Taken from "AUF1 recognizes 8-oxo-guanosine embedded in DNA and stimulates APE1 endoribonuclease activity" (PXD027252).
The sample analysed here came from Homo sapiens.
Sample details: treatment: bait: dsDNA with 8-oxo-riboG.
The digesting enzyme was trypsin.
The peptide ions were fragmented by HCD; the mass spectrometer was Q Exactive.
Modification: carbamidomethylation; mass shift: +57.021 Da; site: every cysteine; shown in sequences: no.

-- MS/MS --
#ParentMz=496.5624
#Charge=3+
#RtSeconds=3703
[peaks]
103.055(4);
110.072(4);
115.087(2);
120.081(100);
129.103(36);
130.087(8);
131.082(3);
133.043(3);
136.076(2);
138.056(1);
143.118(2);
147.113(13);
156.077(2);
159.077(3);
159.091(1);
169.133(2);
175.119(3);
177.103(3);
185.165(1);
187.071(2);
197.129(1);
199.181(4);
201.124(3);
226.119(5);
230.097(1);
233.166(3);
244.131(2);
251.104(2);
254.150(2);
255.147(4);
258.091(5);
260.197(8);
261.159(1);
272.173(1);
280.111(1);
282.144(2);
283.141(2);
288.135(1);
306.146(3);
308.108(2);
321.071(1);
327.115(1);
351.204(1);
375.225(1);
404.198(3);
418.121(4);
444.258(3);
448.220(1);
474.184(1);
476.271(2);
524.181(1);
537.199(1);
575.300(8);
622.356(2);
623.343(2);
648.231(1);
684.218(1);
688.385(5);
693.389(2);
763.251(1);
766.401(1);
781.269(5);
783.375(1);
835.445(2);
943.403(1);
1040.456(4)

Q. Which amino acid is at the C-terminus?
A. Lysine (K)

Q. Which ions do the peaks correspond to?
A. 147.113 y1 +K, 260.197 y2 +L, 375.225 y3 +D, 476.271 y4 +T, 623.343 y5 +F, 783.375 y6 +C, 943.403 y7 +C, 1040.456 y8 +P, 448.220 b4, 129.103 y1-H2O, 130.087 y1-NH3, 177.103 a2, 230.097 internal-PC-CO, 244.131 internal-DK, 258.091 internal-PC, 280.111 internal-CF-CO, 308.108 internal-CF, 321.071 internal-CC, 418.121 internal-PCC, 524.181 internal-CFTD, 781.269 internal-PCCFTD, 120.081 immonium F, 133.043 immonium C(cam)

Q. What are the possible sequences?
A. FGDKPCCFTDLK
Estimated probability: 99%

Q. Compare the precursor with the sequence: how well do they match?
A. The m/z calculates to 496.5601, so the error is +4.6 ppm.